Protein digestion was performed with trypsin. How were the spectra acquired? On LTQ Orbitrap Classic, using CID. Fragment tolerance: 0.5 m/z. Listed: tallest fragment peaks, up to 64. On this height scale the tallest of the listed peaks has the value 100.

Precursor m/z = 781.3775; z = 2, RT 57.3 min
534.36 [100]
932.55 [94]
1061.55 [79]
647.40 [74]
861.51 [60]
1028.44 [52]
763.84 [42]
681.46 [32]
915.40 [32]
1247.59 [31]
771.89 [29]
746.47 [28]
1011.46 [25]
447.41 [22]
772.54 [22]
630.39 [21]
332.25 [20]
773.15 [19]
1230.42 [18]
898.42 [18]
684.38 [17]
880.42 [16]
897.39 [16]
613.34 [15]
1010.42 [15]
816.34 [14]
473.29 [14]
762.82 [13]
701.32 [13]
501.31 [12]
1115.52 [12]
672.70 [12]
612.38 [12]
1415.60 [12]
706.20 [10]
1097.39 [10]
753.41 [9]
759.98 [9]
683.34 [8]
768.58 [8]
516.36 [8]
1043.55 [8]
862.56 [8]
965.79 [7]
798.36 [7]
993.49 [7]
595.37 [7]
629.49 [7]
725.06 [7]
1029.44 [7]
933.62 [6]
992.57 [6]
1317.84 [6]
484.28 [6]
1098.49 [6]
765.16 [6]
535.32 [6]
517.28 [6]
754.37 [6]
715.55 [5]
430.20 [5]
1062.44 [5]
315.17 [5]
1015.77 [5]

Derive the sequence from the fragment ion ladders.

Since the precursor at m/z 781.3775 has charge 2+, its neutral mass is 1560.740 Da.

y ions read from the C-terminal end; the starting point is water plus a proton (19.018):
y? 332.25: +313.23 = a stretch that the mass alone does not identify
y? 447.41: +115.16 = D
y? 534.36: +86.95 = S
y? 647.40: +113.04 = L/I
y? 746.47: +99.07 = V
y? 861.51: +115.04 = D
y? 932.55: +71.04 = A
y? 1061.55: +129.00 = E
y? 1247.59: +186.04 = W
Subtracting the last y ion from MH+: 314.16 = a gap that may be K/Q + W (this step gives no order)

The b series goes from the N-terminus, and its starting value is a proton (1.007):
b? 501.31: +500.30 = a stretch that the mass alone does not identify
b? 630.39: +129.08 = E
b? 701.32: +70.93 = A
b? 816.34: +115.02 = D
b? 915.40: +99.06 = V
b? 1028.44: +113.04 = L/I
b? 1115.52: +87.08 = S
b? 1415.60: +300.08 = a gap that may be H + Y, or N + W (this step gives no order)
The gap from the last b ion to the whole peptide (MH+, less water) is 128.14, which corresponds to K/Q

b 1415.60 plus y 332.25 differs from the neutral mass plus two protons by 185.09 = a gap that may be A + N, or G + K/Q (this step gives no order)

These steps get as far as {314.16}WEADVLSD{185.09}(K/Q), leaving the gaps open. Leu and Ile weigh the same, so both are written L.

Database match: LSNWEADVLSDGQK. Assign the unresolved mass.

The gap of 314.16 is LSN, calculated 314.159.
The gap of 185.09 is GQ, calculated 185.080.
Peptide mass: 1560.742 Da (calculated).

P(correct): 99%
Matched peaks: 332.25 = y3, 447.41 = y4, 534.36 = y5, 647.40 = y6, 746.47 = y7, 861.51 = y8, 932.55 = y9, 1061.55 = y10, 1247.59 = y11, 681.46 = y12^2+, 725.06 = y13^2+, 501.31 = b4, 630.39 = b5, 701.32 = b6, 816.34 = b7, 915.40 = b8, 1028.44 = b9, 1115.52 = b10, 1415.60 = b13, 430.20 = y4-NH3, 516.36 = y5-H2O, 629.49 = y6-H2O, 1043.55 = y10-H2O, 484.28 = b4-NH3, 612.38 = b5-H2O, 613.34 = b5-NH3, 683.34 = b6-H2O, 684.38 = b6-NH3, 798.36 = b7-H2O, 897.39 = b8-H2O, 898.42 = b8-NH3, 1011.46 = b9-NH3, 473.29 = a4, 772.54 = precursor-H2O^2+, 535.32 = y5 isotope, 862.56 = y8 isotope, 933.62 = y9 isotope, 1029.44 = b9 isotope, 1062.44 = y10 isotope